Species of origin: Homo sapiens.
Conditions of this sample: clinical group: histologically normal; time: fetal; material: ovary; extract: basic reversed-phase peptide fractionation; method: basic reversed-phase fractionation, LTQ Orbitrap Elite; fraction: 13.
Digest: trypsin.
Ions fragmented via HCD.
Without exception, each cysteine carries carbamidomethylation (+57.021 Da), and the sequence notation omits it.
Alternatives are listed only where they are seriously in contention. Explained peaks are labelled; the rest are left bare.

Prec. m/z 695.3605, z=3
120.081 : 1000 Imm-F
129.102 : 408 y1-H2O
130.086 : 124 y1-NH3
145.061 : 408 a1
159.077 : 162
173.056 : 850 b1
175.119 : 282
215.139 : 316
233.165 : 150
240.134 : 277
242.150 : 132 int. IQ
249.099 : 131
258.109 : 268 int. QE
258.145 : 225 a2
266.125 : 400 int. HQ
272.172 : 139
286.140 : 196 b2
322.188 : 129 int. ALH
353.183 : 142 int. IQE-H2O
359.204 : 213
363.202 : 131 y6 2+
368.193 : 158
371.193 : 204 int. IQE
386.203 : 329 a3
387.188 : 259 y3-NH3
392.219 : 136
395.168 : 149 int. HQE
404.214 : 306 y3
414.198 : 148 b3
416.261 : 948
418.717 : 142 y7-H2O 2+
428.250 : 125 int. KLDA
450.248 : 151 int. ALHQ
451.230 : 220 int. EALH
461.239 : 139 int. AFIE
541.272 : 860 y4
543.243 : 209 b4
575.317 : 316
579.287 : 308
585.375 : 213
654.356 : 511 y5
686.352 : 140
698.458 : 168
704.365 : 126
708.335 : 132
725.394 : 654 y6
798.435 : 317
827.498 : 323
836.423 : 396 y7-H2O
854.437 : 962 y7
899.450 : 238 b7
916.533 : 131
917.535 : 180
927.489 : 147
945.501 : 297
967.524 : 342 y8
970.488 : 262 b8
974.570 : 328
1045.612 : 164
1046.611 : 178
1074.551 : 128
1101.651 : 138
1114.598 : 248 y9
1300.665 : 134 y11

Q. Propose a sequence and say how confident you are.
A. [Carbamyl]-EIQEKLDAFIEALHQEK (very high, 99%)